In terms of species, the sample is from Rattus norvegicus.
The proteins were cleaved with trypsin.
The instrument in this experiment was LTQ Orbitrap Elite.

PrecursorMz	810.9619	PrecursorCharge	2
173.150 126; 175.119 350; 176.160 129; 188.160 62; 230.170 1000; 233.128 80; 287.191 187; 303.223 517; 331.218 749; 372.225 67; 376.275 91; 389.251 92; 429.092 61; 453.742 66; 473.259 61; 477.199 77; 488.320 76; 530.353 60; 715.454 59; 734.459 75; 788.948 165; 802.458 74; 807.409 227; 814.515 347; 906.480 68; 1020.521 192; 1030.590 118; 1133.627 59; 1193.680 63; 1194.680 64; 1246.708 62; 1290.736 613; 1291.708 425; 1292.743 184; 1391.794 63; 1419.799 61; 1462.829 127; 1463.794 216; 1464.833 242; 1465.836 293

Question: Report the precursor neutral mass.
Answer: 1619.909 Da, where the mass equals 2 times (m/z − 1.00728).

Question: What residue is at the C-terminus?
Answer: Arginine [R].

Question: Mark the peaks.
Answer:
- y1 +R, 175.119
- y3 +TI, 389.251
- y4 +V, 488.320
- y6 +NI, 715.454
- y7 +V, 814.515
- y9 +TD, 1030.590
- b1 +(+229.16)-T, 331.218
- b5, 807.409
- b6 +V, 906.480
- b7 +N, 1020.521
- y3-NH3, 372.225
- a1, 303.223
- int. PYTD, 477.199
- tag ion, 230.170

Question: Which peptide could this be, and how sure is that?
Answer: (+229.16)-TPYTDVNIVTIR (99%)

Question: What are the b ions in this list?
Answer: b1, b5, b6 and b7.

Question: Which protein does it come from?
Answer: Isocitrate dehydrogenase [NAD] subunit alpha, mitochondrial (Idh3a, Q99NA5), residues 135 to 146.

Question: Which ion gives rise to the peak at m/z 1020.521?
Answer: Ion: b7. m/z: 1020.521. Corresponds to the first 7 residues (TPYTDVN), charge 1+.